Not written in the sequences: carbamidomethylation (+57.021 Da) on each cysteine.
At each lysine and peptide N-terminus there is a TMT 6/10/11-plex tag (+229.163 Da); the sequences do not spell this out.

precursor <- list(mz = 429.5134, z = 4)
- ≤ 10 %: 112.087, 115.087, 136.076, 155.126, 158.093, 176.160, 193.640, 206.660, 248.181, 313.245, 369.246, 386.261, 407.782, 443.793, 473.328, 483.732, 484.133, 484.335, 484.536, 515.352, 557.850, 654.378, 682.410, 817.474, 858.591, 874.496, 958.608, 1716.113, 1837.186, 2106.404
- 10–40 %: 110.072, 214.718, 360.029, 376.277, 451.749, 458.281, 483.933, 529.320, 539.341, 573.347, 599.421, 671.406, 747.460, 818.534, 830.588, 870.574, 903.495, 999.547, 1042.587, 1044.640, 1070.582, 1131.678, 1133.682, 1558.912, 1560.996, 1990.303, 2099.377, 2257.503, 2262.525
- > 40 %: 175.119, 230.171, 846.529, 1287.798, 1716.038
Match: RLGDSSGPALKR (confident)
Modified residues: only the fixed ones
Calculated monoisotopic mass: 1714.0255 Da
Cleavages seen: 7 of 11
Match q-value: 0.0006
Observed mass: 1714.024 Da
Residues whose order the peaks leave open: L2-D4, L10-K11
Annotated peaks:
230.171 → intact tag
175.119 → y(1)
671.406 → b(4)
1044.640 → y(8)
870.574 → y(6)
451.749 → b(7)(2+)
1070.582 → b(9)
1042.587 → a(9)
999.547 → b(8)
515.352 → y(2)-NH3
654.378 → b(4)-NH3
112.087 → immonium R-NH3
158.093 → y(1)-NH3
193.640 → b(1)(2+)

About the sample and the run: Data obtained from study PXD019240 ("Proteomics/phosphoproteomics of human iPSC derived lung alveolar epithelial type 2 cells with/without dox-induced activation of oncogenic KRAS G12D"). The analysed material came from Homo sapiens. Proteins were subjected to digestion with trypsin. The mass spectrometer used for acquisition was Q Exactive HF-X. Peaks come from MaxQuant's processed lists, in which most multiply charged fragments are given as 1+.